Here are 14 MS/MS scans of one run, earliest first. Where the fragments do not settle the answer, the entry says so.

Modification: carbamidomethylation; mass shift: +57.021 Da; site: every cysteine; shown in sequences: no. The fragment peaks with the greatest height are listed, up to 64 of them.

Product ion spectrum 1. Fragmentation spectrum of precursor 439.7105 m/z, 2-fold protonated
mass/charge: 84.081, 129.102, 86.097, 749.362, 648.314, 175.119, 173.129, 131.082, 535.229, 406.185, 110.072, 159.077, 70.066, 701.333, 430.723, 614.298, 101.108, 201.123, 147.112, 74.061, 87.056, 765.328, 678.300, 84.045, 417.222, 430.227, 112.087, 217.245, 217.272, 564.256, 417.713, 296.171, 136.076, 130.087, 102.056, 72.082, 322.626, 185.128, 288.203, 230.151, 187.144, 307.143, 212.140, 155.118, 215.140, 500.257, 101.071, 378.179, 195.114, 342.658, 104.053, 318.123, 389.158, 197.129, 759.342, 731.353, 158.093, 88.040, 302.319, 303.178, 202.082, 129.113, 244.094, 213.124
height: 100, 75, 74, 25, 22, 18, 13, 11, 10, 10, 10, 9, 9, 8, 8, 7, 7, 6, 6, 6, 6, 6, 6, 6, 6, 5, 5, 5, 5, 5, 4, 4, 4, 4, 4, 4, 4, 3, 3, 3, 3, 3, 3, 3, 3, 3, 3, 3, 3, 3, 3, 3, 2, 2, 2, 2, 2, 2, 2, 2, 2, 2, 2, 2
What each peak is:
175.12 y1
303.18 y2
417.22 y3
564.26 y4
678.30 y5
765.33 y6
201.12 b2
158.09 y1-NH3
500.26 y4-CH4SO
614.30 y5-CH4SO
701.33 y6-CH4SO
173.13 a2
84.05 imm. Q-NH3
86.10 imm. L/I
87.06 imm. N
101.07 imm. Q
104.05 imm. M
112.09 imm. R-NH3
129.11 imm. R
Peptide candidates:
  LSNM(ox)NQR (0.50)
  ISNM(ox)NQR (0.50)
Likely interfering peptide: KTLEACR [z=2] - b2 230.15, y3 406.19, y4 535.23, y5 648.31, y6 749.36

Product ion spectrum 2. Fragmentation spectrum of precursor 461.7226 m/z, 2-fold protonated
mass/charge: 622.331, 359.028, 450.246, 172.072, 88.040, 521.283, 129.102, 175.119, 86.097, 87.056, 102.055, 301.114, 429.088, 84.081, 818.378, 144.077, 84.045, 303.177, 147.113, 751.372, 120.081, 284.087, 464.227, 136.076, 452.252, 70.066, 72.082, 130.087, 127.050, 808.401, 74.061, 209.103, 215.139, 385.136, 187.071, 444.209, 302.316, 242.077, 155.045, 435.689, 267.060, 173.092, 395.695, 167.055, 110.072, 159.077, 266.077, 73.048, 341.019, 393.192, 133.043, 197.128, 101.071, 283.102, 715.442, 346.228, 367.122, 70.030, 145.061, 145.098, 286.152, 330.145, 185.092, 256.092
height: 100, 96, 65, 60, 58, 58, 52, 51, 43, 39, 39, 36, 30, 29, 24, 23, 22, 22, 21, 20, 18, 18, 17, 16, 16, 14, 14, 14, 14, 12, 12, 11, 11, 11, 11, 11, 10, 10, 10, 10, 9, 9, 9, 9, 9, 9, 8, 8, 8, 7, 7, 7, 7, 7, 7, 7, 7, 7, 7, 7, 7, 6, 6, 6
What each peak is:
175.12 y1
303.18 y2
450.25 y3
521.28 y4
622.33 y5
751.37 y6
808.40 y7
172.07 b2
301.11 b3
286.15 y2-NH3
395.70 y7-H2O++
155.05 b2-NH3
283.10 b3-H2O
284.09 b3-NH3
385.14 b4-NH3
87.06 a1
144.08 a2
145.10 internal-TA-CO
159.08 internal-GE-CO
173.09 internal-TA
187.07 internal-GE
74.06 imm. T
84.05 imm. E-H2O
101.07 imm. Q
102.06 imm. E
120.08 imm. F
Peptide candidates:
  NGETAFQR (0.99)
Modified residues: none
Monoisotopic mass: 921.4304 Da
Mass error: +0.2 ppm
Backbone bonds with an ion: 7 of 7

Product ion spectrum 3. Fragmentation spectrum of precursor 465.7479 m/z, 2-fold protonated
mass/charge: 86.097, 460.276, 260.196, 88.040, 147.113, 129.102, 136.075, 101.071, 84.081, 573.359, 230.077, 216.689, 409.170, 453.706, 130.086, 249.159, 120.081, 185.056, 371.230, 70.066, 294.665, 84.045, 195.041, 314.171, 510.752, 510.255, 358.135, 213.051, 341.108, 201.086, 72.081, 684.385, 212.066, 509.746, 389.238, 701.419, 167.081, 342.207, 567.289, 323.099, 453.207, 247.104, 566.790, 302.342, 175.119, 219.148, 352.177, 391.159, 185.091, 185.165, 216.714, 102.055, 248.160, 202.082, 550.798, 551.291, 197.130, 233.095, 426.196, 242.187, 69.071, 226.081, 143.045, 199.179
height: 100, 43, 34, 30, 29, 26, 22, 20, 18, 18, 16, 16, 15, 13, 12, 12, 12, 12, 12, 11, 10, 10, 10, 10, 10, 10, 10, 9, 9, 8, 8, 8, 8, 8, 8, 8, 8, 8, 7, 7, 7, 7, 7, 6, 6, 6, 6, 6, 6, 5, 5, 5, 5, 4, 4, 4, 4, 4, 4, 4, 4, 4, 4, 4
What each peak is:
147.11 y1
260.20 y2
389.24 y3
460.28 y4
573.36 y5
701.42 y6
230.08 b2
358.14 b3
129.10 y1-H2O
130.09 y1-NH3
242.19 y2-H2O
371.23 y3-H2O
684.39 y6-NH3
342.21 y6-H2O++
212.07 b2-H2O
213.05 b2-NH3
341.11 b3-NH3
453.21 b4-H2O
88.04 a1
202.08 a2
201.09 internal-AE
314.17 internal-IAE
84.05 imm. E-H2O
84.08 imm. K-NH3
86.10 imm. L/I
101.07 imm. Q
102.06 imm. E
Peptide candidates:
  DNQIAELK (0.99)
Modified residues: none
Monoisotopic mass: 929.4818 Da
Mass error: -0.6 ppm
Backbone bonds with an ion: 6 of 7

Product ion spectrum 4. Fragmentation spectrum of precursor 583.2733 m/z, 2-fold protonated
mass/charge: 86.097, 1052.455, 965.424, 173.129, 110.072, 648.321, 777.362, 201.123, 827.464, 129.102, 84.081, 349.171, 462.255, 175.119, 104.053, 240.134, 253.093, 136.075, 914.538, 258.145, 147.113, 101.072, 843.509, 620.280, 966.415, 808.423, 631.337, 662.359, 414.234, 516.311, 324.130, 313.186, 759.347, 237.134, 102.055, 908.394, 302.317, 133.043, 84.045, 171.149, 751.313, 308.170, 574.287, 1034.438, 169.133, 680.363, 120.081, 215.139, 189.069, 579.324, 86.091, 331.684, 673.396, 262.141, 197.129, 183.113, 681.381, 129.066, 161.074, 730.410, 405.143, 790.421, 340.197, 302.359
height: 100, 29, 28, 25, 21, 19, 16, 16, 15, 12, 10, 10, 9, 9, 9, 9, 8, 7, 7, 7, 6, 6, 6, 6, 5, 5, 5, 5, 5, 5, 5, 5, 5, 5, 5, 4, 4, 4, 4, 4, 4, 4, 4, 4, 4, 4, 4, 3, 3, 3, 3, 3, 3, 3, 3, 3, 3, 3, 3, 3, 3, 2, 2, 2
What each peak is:
147.11 y1
262.14 y2
349.17 y3
462.26 y4
648.32 y6
777.36 y7
908.39 y8
965.42 y9
1052.46 y10
201.12 b2
258.15 b3
129.10 y1-H2O
759.35 y7-H2O
1034.44 y10-H2O
183.11 b2-H2O
240.13 b3-H2O
173.13 a2
161.07 internal-GM-CO
189.07 internal-GM
405.14 internal-SGME
84.05 imm. E-H2O
84.08 imm. K-NH3
86.10 imm. L/I
102.06 imm. E
104.05 imm. M
Peptide candidates:
  ISGMEGELSDK (0.99)
Modified residues: none
Monoisotopic mass: 1164.5333 Da
Mass error: -1.0 ppm
Backbone bonds with an ion: 9 of 10

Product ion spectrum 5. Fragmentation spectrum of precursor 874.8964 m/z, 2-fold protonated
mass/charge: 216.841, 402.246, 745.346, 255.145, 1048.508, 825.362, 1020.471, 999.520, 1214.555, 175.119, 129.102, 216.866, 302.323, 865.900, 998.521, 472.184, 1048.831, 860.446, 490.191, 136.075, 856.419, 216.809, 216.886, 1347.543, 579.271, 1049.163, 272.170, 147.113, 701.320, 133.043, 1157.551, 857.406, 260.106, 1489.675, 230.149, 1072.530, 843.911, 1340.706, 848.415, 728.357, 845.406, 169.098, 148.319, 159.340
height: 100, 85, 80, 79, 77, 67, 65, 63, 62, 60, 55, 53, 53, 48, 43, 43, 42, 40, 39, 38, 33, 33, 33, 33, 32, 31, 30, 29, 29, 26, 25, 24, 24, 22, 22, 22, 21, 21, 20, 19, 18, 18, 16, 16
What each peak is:
175.12 y1
402.25 y4
860.45 y8
1020.47 y9
579.27 y10++
1214.56 y11
1489.68 y14
745.35 y14++
825.36 y15++
260.11 b2
1347.54 b12
701.32 y13-NH3++
133.04 imm. C(cam)
Peptide candidates:
  VCAGFGHCITEDGVAR (0.99)
Modified residues: only the fixed ones
Monoisotopic mass: 1747.7770 Da
Mass error: +0.7 ppm
Backbone bonds with an ion: 8 of 15

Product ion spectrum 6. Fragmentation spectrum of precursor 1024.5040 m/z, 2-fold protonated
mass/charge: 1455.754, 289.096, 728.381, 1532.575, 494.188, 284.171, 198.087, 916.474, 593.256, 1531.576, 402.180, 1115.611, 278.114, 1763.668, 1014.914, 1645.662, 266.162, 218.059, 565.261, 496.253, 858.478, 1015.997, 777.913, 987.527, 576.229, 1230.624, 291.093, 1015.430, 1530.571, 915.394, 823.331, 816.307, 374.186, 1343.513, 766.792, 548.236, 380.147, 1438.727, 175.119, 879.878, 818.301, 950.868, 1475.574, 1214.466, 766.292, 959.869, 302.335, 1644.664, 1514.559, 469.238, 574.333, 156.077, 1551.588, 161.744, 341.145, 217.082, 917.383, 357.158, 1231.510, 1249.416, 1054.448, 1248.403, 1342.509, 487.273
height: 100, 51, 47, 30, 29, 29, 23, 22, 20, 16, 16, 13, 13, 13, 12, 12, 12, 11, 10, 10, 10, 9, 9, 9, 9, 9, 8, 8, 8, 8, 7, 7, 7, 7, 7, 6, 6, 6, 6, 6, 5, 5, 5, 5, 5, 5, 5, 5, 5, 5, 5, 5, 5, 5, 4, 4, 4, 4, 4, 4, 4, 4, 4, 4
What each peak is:
175.12 y1
574.33 y5
858.48 y8
987.53 y9
1115.61 y10
1230.62 y11
1455.75 y13
728.38 y13++
777.91 y14++
916.47 y16++
217.08 b2
380.15 b3
494.19 b4
593.26 b5
1438.73 y13-NH3
576.23 b5-NH3
915.39 b8-H2O
565.26 a5
1016.00 prec-NH3++
278.11 internal-YN
341.15 internal-PQD
469.24 internal-PQDK
Peptide candidates:
  TDYNVPQDKEGNITNLAR (0.99)
Modified residues: none
Monoisotopic mass: 2046.9970 Da
Mass error: -1.8 ppm
Backbone bonds with an ion: 10 of 17

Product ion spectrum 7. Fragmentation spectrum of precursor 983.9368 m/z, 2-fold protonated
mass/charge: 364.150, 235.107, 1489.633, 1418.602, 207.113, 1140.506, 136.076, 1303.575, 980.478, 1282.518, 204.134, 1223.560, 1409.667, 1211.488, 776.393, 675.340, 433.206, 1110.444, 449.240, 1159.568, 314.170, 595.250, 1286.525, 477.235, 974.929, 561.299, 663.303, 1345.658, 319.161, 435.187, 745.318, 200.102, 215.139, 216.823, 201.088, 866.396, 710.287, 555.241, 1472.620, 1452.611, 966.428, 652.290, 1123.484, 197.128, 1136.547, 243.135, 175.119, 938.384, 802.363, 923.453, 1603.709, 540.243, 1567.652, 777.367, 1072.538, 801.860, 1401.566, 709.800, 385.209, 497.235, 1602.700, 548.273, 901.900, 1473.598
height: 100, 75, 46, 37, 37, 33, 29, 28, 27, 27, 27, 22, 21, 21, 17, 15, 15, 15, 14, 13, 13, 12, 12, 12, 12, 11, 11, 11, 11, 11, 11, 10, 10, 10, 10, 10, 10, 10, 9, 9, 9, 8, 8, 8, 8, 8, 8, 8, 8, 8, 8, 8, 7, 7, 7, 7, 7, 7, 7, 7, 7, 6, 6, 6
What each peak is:
204.13 y2
319.16 y3
433.21 y4
561.30 y5
675.34 y6
776.39 y7
923.45 y8
980.48 y9
1140.51 y10
1303.58 y11
652.29 y11++
1418.60 y12
709.80 y12++
1489.63 y13
745.32 y13++
1602.70 y14
801.86 y14++
866.40 y15++
901.90 y16++
235.11 b2
364.15 b3
477.24 b4
548.27 b5
663.30 b6
1123.48 y10-NH3
1286.53 y11-NH3
1401.57 y12-NH3
1472.62 y13-NH3
207.11 a2
449.24 a4
974.93 prec-NH3++
201.09 internal-AE
215.14 internal-EI-CO
243.14 internal-EI
314.17 internal-AEI
385.21 internal-AEIA
136.08 imm. Y
802.36 y14++ M+1
1603.71 y14 M+1
Peptide candidates:
  YAEIADYCGFTNKNDGK with an M+1 precursor (0.90)
Modified residues: only the fixed ones
Monoisotopic mass: 1964.8574 Da
Backbone bonds with an ion: 15 of 16

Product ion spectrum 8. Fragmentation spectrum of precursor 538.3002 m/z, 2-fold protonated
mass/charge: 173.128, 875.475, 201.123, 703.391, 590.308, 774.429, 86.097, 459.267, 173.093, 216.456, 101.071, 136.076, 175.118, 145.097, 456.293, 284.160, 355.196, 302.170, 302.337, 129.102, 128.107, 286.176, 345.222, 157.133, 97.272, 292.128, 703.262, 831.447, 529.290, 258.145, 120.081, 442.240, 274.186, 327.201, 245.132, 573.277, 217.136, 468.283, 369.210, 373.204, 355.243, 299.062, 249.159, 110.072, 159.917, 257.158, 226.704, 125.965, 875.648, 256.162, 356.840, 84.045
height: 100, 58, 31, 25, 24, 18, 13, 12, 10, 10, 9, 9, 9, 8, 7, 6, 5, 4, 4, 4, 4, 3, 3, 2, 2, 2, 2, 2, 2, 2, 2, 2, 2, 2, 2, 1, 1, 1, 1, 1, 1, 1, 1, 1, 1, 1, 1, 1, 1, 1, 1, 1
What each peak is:
175.12 y1
274.19 y2
345.22 y3
459.27 y4
590.31 y5
703.39 y6
774.43 y7
875.48 y8
201.12 b2
302.17 b3
373.20 b4
257.16 y2-NH3
442.24 y4-NH3
573.28 y5-NH3
284.16 b3-H2O
355.20 b4-H2O
468.28 b5-H2O
173.13 a2
529.29 prec-H2O++
145.10 internal-TA-CO
173.09 internal-TA
217.14 internal-LM-CO
245.13 internal-LM
286.18 internal-TAL
86.10 imm. L/I
Peptide candidates:
  TVTALMNAVR (0.99)
Modified residues: none
Monoisotopic mass: 1074.5856 Da
Mass error: +0.3 ppm
Backbone bonds with an ion: 8 of 9

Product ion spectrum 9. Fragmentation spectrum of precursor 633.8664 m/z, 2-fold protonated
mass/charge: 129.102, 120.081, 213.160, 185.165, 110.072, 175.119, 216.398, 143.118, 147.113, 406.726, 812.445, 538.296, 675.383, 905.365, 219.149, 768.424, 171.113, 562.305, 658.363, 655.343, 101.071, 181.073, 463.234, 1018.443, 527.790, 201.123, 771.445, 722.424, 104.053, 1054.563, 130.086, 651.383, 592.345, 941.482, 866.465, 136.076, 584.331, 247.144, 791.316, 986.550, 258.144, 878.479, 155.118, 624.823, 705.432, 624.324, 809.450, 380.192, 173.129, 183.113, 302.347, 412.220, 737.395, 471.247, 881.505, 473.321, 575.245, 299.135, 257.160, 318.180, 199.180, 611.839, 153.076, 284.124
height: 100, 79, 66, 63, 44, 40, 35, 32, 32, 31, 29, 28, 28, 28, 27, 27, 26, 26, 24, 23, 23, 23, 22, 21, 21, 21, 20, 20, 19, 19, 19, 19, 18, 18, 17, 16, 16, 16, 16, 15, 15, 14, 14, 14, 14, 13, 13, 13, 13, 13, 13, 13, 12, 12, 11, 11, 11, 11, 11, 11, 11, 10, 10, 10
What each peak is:
147.11 y1
463.23 y4
562.31 y5
675.38 y6
812.45 y7
406.73 y7++
941.48 y8
471.25 y8++
1054.56 y9
527.79 y9++
584.33 y10++
213.16 b2
592.35 b5
705.43 b6
129.10 y1-H2O
130.09 y1-NH3
257.16 y2-H2O
258.14 y2-NH3
658.36 y6-NH3
185.17 a2
380.19 internal-LEH
101.07 imm. Q
104.05 imm. M
110.07 imm. H
Peptide candidates:
  VLLEHIVGMQK (0.99)
Modified residues: none
Monoisotopic mass: 1265.7166 Da
Mass error: +1.3 ppm
Backbone bonds with an ion: 8 of 10
Likely interfering peptide: DLKPSNLLLNSECHMK [z=3] - y4 575.25, b6 655.34, b7 768.42, y6 791.32, b8 881.51, y7 905.37, y8 1018.44

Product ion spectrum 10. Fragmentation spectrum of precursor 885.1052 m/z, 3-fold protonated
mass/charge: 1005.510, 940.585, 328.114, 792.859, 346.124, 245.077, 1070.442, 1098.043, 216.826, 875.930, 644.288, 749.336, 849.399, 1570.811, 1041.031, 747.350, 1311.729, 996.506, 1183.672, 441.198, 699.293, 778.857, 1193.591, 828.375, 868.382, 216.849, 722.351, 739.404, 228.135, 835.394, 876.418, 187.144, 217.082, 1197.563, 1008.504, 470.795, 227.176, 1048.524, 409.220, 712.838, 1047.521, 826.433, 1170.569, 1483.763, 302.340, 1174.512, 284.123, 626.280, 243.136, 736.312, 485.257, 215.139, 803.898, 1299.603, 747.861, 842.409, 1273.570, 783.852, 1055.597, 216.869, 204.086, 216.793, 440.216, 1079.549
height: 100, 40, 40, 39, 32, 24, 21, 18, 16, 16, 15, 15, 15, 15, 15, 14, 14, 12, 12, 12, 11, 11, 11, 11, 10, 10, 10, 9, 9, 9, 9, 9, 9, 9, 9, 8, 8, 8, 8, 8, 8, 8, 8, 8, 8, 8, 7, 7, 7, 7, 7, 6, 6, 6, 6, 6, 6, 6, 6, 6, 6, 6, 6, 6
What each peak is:
940.59 y9
470.80 y9++
1055.60 y10
1183.67 y12
1311.73 y14
1483.76 y16
1570.81 y17
1005.51 y22++
1041.03 y23++
1098.04 y24++
245.08 b2
346.12 b3
644.29 b6
826.43 y18-H2O++
996.51 y22-H2O++
328.11 b3-H2O
441.20 b4-H2O
626.28 b6-H2O
217.08 a2
187.14 internal-TI-CO
215.14 internal-TI
228.14 internal-IN
243.14 internal-EL
284.12 internal-PGE
440.22 internal-PGEGV
Peptide candidates:
  DETINAPGEGVSGDGAGADPAELAALKK (0.90)
Modified residues: none
Monoisotopic mass: 2652.2879 Da
Mass error: +2.2 ppm
Backbone bonds with an ion: 11 of 27

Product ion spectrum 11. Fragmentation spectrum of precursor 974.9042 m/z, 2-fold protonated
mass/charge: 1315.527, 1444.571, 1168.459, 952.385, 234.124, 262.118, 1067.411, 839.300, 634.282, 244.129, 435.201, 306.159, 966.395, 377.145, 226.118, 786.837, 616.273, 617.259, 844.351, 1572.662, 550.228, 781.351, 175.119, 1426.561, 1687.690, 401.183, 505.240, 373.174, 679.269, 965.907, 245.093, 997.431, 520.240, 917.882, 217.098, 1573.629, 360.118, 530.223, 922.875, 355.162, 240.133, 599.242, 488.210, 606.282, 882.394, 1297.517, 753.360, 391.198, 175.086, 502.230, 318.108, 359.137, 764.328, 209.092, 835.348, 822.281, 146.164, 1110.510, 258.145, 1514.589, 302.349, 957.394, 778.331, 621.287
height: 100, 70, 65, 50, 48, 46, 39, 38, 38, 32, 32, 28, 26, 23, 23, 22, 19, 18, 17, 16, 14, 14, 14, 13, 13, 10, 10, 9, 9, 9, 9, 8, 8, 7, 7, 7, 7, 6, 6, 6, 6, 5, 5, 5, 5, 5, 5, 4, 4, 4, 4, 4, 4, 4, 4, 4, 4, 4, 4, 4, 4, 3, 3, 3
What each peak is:
175.12 y1
306.16 y2
435.20 y3
550.23 y4
679.27 y5
839.30 y6
952.39 y7
1067.41 y8
1168.46 y9
1315.53 y10
1444.57 y11
1572.66 y12
786.84 y12++
1687.69 y13
844.35 y13++
917.88 y14++
262.12 b2
377.15 b3
505.24 b4
634.28 b5
781.35 b6
882.39 b7
997.43 b8
1110.51 b9
822.28 y6-NH3
1297.52 y10-H2O
1426.56 y11-H2O
835.35 y13-H2O++
245.09 b2-NH3
359.14 b3-H2O
360.12 b3-NH3
488.21 b4-NH3
616.27 b5-H2O
617.26 b5-NH3
764.33 b6-NH3
234.12 a2
753.36 a6
965.91 prec-H2O++
966.40 prec-NH3++
240.13 internal-KE-H2O
244.13 internal-DK
258.15 internal-KE
355.16 internal-DKE-H2O
373.17 internal-DKE
391.20 internal-FDK
520.24 internal-FDKE
Peptide candidates:
  NFDKEFTDICEDEMR (0.99)
Modified residues: only the fixed ones
Monoisotopic mass: 1947.7979 Da
Mass error: -2.1 ppm
Backbone bonds with an ion: 14 of 14

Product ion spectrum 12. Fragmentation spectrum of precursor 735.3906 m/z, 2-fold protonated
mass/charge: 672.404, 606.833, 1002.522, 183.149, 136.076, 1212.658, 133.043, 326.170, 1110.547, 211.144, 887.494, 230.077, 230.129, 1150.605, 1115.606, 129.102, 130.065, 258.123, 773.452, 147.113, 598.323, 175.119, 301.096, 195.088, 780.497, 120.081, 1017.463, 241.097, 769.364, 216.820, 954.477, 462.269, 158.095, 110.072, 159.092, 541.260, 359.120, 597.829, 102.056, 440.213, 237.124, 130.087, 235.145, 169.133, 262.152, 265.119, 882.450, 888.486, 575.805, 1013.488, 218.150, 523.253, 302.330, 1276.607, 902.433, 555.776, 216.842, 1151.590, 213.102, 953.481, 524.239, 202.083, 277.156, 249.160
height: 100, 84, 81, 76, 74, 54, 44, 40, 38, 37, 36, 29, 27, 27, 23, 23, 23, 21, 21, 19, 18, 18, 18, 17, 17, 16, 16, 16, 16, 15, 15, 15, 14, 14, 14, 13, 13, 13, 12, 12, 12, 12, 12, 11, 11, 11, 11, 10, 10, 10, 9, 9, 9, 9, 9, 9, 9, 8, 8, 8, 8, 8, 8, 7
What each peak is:
175.12 y1
262.15 y2
462.27 y4
672.40 y6
773.45 y7
887.49 y8
1002.52 y9
1115.61 y10
1212.66 y11
606.83 y11++
258.12 b2
158.10 y1-NH3
597.83 y11-H2O++
598.32 y11-NH3++
230.13 a2
326.17 internal-PLD
440.21 internal-PLDN
541.26 internal-PLDNT
159.09 imm. W
Peptide candidates:
  WAPLDNTPITVSR (0.99)
Modified residues: none
Monoisotopic mass: 1468.7674 Da
Mass error: -0.5 ppm
Backbone bonds with an ion: 9 of 12

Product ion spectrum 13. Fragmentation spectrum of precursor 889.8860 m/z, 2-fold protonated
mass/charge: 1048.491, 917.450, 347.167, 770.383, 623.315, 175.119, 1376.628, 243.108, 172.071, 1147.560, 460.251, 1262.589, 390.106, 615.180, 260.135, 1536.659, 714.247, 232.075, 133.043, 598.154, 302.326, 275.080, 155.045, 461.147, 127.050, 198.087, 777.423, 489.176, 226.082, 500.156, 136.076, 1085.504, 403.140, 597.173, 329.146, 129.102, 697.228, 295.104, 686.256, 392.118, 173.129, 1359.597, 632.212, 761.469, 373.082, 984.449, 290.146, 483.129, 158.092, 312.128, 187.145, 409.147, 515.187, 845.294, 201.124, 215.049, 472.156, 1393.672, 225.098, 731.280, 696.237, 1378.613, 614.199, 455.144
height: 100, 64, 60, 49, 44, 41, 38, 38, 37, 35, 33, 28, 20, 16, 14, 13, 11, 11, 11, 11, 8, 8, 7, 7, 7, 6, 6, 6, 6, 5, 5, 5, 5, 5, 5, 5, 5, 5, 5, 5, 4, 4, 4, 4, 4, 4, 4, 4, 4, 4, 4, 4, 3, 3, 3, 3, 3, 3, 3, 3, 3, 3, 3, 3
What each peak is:
175.12 y1
290.15 y2
347.17 y3
460.25 y4
623.32 y5
770.38 y6
917.45 y7
1048.49 y8
1147.56 y9
1262.59 y10
1376.63 y11
1536.66 y12
172.07 b2
243.11 b3
403.14 b4
632.21 b6
731.28 b7
158.09 y1-NH3
1359.60 y11-NH3
155.05 b2-NH3
225.10 b3-H2O
226.08 b3-NH3
500.16 b5-NH3
614.20 b6-H2O
615.18 b6-NH3
714.25 b7-NH3
845.29 b8-NH3
232.08 internal-AC
275.08 internal-CN
329.15 internal-NDV
390.11 internal-CND
461.15 internal-ACND
489.18 internal-CNDV
133.04 imm. C(cam)
136.08 imm. Y
Peptide candidates:
  GNACNDVMFFYIGDR (0.99)
Modified residues: only the fixed ones
Monoisotopic mass: 1777.7552 Da
Mass error: +1.2 ppm
Backbone bonds with an ion: 13 of 14

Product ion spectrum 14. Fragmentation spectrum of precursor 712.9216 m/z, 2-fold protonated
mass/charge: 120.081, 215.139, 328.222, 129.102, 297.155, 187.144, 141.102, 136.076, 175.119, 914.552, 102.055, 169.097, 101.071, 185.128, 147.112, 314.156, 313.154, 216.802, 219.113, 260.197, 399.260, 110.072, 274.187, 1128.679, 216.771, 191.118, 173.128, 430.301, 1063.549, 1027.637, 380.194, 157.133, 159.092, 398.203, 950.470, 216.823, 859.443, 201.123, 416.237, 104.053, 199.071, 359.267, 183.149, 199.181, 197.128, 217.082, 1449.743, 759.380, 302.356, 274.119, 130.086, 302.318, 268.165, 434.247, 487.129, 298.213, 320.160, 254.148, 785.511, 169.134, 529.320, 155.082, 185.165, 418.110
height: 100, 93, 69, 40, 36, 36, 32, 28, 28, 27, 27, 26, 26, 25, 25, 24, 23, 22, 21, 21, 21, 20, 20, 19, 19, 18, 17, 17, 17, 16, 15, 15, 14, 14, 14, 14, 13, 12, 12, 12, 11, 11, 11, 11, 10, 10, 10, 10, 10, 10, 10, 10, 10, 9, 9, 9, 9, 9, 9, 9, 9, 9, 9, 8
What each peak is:
147.11 y1
260.20 y2
359.27 y3
430.30 y4
785.51 y7
914.55 y8
1027.64 y9
1128.68 y10
169.10 b2
297.16 b3
398.20 b4
129.10 y1-H2O
130.09 y1-NH3
380.19 b4-H2O
141.10 a2
298.21 internal-LIA
101.07 imm. Q
102.06 imm. E
Peptide candidates:
  PAQTIEELIAVIK (0.99)
Modified residues: none
Monoisotopic mass: 1423.8286 Da
Mass error: +0.0 ppm
Backbone bonds with an ion: 9 of 12

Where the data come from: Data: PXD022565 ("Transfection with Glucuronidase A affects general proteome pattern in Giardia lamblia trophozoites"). Source species: Giardia duodenalis assemblage B. The study tests how stable transfection with a plasmid expressing a foreign gene (E. coli glucuronidase A, GusA, with a puromycin resistance marker) changes the whole proteome of Giardia lamblia WBC6 trophozoites. Untransfected and GusA-transfected trophozoites were compared by label-free shotgun proteomics with three biological replicates each and three repeat injections. Recorded for this sample: strain: WBC6; material: trophozoites; genotype: wild type (untransfected); medium: modified TYI-S-33. Protein cleavage by trypsin. The fragmentation method was HCD, and the measurements were made on Q Exactive HF.